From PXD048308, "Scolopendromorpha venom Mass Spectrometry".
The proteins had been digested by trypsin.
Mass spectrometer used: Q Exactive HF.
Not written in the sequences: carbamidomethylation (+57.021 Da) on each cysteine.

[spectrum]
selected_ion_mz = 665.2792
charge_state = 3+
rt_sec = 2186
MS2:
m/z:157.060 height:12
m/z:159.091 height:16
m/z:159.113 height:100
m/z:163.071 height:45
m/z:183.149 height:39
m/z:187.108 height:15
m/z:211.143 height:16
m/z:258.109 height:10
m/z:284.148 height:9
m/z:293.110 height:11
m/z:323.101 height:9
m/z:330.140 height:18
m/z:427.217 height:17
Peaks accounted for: 163.071 (y2) | 323.101 (y3) | 330.140 (b3) | 427.217 (int(PLTD))
Proposed peptide: NSQYGQFYEQPLTDCSG
ID confidence: toss-up
Other possibilities: n/a